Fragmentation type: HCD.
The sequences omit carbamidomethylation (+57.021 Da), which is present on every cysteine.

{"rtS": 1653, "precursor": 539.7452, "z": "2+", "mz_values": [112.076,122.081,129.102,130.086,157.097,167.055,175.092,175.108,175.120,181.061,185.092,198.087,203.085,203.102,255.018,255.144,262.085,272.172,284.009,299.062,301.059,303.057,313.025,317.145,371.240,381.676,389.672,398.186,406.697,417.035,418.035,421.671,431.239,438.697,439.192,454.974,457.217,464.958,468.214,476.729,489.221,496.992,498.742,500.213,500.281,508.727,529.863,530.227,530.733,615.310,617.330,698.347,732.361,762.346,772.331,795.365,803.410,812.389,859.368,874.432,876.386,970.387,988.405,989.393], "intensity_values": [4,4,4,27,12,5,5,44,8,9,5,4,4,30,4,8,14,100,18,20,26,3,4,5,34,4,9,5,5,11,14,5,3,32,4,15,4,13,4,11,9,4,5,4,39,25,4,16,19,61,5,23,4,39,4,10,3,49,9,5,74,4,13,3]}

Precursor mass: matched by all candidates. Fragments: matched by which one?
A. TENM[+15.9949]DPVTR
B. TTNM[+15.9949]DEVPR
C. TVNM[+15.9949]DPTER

Pick B, TTNM[+15.9949]DEVPR. b and y ion matches: 2 for A, 12 for B and 2 for C.

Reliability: almost certain
Labelled peaks:
  272.172 y2
  876.386 y7
  615.310 y5
  812.389 y7-CH4SO
  175.108 a2
  762.346 y6
  500.281 y4
  371.240 y3
  438.697 y7^2
  203.102 b2
  698.347 y6-CH4SO
  262.085 internal NM[+15.9949]
  859.368 y7-NH3
  489.221 y8^2
  175.120 y1
  255.144 y2-NH3
  317.145 b3
  406.697 y7-CH4SO^2
  185.092 b2-H2O
  381.676 y6^2